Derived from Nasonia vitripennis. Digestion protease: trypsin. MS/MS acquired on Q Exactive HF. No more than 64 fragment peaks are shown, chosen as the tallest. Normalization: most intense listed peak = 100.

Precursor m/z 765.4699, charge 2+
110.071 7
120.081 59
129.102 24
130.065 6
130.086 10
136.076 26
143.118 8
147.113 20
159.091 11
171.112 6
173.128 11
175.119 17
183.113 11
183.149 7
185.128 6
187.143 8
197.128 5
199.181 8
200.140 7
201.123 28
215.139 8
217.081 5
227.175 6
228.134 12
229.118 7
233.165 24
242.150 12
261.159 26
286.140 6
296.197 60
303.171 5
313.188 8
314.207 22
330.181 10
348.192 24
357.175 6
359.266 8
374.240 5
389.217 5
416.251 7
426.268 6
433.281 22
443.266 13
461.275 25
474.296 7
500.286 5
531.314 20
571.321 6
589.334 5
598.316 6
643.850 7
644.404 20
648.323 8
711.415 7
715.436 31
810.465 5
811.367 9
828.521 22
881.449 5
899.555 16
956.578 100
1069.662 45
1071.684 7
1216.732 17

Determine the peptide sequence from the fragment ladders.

The 2+ precursor ion, m/z 765.4699, has neutral mass 1528.925 Da.

y series, read from the C-terminus, starting from water plus a proton (19.018):
y1 147.113: +128.095 = K
y3 359.266: +212.153 = possibly L/I + V
y4 474.296: +115.030 = D
y5 531.314: +57.018 = G
y6 644.404: +113.090 = L/I
y7 715.436: +71.032 = A
y8 828.521: +113.085 = L/I
y9 899.555: +71.034 = A
y10 956.578: +57.023 = G
y11 1069.662: +113.084 = L/I
y12 1216.732: +147.070 = F
Remainder from the last y ion to MH+: 313.20 = an open gap

Series: b; read from: N-terminus; start: a proton (1.007):
b2 201.123: +200.116 = possibly L/I + S, or T + V
b3 314.207: +113.084 = L/I
b4 461.275: +147.068 = F

These singly charged ions give only part of the sequence: [gap 200.116]LFLGALALGD[gap 212.153]K. Leu and Ile weigh the same, so both are written L.

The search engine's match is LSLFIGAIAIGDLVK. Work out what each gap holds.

200.116: LS, 200.116 by calculation
212.153: LV, 212.152 by calculation
Total: 1528.923 Da calculated, 1528.925 Da from the precursor.

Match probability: 99%
Explained peaks: 147.11 y1, 359.27 y3, 474.30 y4, 531.31 y5, 644.40 y6, 715.44 y7, 828.52 y8, 899.56 y9, 956.58 y10, 1069.66 y11, 1216.73 y12, 201.12 b2, 314.21 b3, 461.28 b4, 129.10 y1-H2O, 130.09 y1-NH3, 183.11 b2-H2O, 296.20 b3-H2O, 443.27 b4-H2O, 173.13 a2, 433.28 a4, 143.12 int. IG-CO, 171.11 int. IG, 185.13 int. AI, 229.12 int. DL, 233.17 int. LF-CO, 242.15 int. IGA, 261.16 int. LF, 286.14 int. IGD, 313.19 int. GAIA, 330.18 int. SLF-H2O, 348.19 int. SLF, 357.18 int. AIGD, 389.22 int. FIGA, 120.08 immonium F